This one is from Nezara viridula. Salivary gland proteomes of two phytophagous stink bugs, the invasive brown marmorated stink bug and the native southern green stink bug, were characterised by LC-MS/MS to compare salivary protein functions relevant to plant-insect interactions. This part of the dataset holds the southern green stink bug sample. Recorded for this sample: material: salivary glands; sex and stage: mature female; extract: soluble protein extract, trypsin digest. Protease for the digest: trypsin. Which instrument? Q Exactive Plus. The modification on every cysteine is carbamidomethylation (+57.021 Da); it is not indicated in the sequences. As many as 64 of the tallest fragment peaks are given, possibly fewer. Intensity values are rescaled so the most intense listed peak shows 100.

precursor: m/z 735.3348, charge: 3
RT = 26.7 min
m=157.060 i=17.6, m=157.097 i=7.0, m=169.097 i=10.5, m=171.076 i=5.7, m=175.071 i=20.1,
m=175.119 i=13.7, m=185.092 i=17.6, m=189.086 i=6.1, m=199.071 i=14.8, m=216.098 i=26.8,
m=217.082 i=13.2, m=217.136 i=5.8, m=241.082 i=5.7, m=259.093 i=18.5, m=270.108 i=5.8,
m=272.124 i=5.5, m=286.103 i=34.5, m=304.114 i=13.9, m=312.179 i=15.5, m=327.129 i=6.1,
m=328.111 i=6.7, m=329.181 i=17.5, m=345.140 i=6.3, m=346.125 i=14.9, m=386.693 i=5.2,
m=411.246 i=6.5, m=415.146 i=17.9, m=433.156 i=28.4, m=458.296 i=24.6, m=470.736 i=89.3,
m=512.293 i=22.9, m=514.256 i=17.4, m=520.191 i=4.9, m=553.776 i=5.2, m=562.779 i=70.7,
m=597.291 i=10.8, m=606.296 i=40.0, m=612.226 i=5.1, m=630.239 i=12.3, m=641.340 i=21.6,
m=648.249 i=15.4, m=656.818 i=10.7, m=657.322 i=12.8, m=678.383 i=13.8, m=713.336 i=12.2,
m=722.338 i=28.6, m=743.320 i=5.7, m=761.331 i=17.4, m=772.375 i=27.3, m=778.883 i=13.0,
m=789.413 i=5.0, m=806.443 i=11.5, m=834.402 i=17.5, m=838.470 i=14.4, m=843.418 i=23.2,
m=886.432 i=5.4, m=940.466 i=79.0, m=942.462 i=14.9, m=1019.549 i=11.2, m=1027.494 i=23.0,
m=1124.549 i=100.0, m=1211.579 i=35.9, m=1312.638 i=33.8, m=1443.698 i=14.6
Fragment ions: 175.119 -> y1 +R, 312.179 -> y2 +H, 411.246 -> y3 +V, 512.293 -> y4 +T, 641.340 -> y5 +E, 772.375 -> y6 +M, 386.693 -> y6^2, 843.418 -> y7 +A, 940.466 -> y8 +P, 470.736 -> y8^2, 1027.494 -> y9 +S, 514.256 -> y9^2, 1124.549 -> y10 +P, 562.779 -> y10^2, 1211.579 -> y11 +S, 606.296 -> y11^2, 1312.638 -> y12 +T, 656.818 -> y12^2, 722.338 -> y13^2 +M, 778.883 -> y14^2 +I, 886.432 -> y16^2 +SQ, 175.071 -> b2 +SS, 304.114 -> b3 +E, 433.156 -> b4 +E, 520.191 -> b5 +S, 648.249 -> b6 +Q, 761.331 -> b7 +I, 553.776 -> y10-18^2, 597.291 -> y11-18^2, 713.336 -> y13-18^2, 834.402 -> y15-17^2, 157.060 -> b2-18, 286.103 -> b3-18, 415.146 -> b4-18, 630.239 -> b6-18, 743.320 -> b7-18, 157.097 -> int(SP-28), 169.097 -> int(PA), 171.076 -> int(TS-18), 185.092 -> int(SP), 189.086 -> int(TS), 199.071 -> int(SE-18), 216.098 -> int(SQ), 217.082 -> int(SE), 241.082 -> int(EE-18), 259.093 -> int(EE), 272.124 -> int(SPS), 327.129 -> int(ESQ-18), 329.181 -> int(SQI), 345.140 -> int(ESQ), 346.125 -> int(SEE), 657.322 -> y12^2 M+1
Call: SSEESQIMTSPSPAMETVHR
Reliability: confident
Other contenders: none
Modifications: none
Calculated mass: 2202.9885 Da
Bond coverage: 18 of 19
Source protein: Extended synaptotagmin-2 (NEZAVI_LOCUS10600, A0A9P0HFT7)
Position in protein: 638-657
Stretches of unproven order: none
Probably co-isolated: ASEYNVQGYPTIK (2+), giving 458.296 -> y4, 678.383 -> y6, 806.443 -> y7, 1019.549 -> y9